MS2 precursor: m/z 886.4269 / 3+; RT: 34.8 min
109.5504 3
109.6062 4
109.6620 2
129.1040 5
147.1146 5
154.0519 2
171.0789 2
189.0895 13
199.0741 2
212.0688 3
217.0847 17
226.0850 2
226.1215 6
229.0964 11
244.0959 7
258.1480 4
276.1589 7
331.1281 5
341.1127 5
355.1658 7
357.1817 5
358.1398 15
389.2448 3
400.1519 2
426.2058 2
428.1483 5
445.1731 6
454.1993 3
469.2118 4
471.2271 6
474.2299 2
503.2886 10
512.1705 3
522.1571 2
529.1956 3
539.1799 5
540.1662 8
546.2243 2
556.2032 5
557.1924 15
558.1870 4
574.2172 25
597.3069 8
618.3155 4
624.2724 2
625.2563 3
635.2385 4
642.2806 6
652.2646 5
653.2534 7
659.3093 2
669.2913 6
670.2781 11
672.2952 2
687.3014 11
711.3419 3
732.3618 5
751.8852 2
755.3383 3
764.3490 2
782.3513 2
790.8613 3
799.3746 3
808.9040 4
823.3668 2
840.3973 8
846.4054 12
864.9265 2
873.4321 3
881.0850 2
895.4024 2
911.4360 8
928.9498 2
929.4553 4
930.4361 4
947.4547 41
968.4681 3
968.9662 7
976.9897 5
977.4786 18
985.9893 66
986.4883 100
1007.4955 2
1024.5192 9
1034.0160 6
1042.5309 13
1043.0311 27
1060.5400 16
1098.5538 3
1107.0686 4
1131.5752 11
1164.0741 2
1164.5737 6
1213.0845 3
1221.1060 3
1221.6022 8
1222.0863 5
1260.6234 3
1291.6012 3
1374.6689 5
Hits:
1. SENNELPQENKNEAITNNDNIEK (almost certain)
Modified residues: none
Molecular formula: C107H173N33O46
Theoretical neutral mass: 2656.2212 Da
Explained peaks: {"147.1146": "y(1) +K", "276.1589": "y(2) +E", "389.2448": "y(3) +I", "503.2886": "y(4) +N", "618.3155": "y(5) +D", "732.3618": "y(6) +N", "846.4054": "y(7) +N", "947.4547": "y(8) +T", "474.2299": "y(8)++", "1060.5400": "y(9) +I", "1131.5752": "y(10) +A", "1260.6234": "y(11) +E", "1374.6689": "y(12) +N", "751.8852": "y(13)++ +K", "808.9040": "y(14)++ +N", "873.4321": "y(15)++ +E", "985.9893": "y(17)++ +PQ", "1042.5309": "y(18)++ +L", "1164.0741": "y(20)++ +NE", "1221.1060": "y(21)++ +N", "217.0847": "b(2) +SE", "331.1281": "b(3) +N", "445.1731": "b(4) +N", "574.2172": "b(5) +E", "687.3014": "b(6) +L", "799.3746": "b(14)++", "129.1040": "y(1)-H2O", "258.1480": "y(2)-H2O", "930.4361": "y(8)-NH3", "928.9498": "y(16)-NH3++", "976.9897": "y(17)-H2O++", "977.4786": "y(17)-NH3++", "1034.0160": "y(18)-NH3++", "199.0741": "b(2)-H2O", "428.1483": "b(4)-NH3", "556.2032": "b(5)-H2O", "557.1924": "b(5)-NH3", "669.2913": "b(6)-H2O", "670.2781": "b(6)-NH3", "755.3383": "b(13)-NH3++", "790.8613": "b(14)-NH3++", "189.0895": "a(2)", "546.2243": "a(5)", "659.3093": "a(6)", "226.0850": "int. EN-H2O", "226.1215": "int. PQ", "229.0964": "int. NN", "244.0959": "int. EN", "355.1658": "int. PQE", "357.1817": "int. NEL", "358.1398": "int. ENN", "469.2118": "int. PQEN", "471.2271": "int. NNEL", "597.3069": "int. PQENK", "929.4553": "y(16)-NH3++ isotope", "986.4883": "y(17)++ isotope", "1043.0311": "y(18)++ isotope", "1164.5737": "y(20)++ isotope", "1221.6022": "y(21)++ isotope"}

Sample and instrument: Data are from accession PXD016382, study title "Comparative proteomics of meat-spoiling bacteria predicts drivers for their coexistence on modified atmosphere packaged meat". Experimental condition: material: bacterial cells; medium: meat simulation medium; time: exponential growth phase. Peptides were produced with trypsin as the protease. Precursors were fragmented using HCD; instrument: Q Exactive HF-X.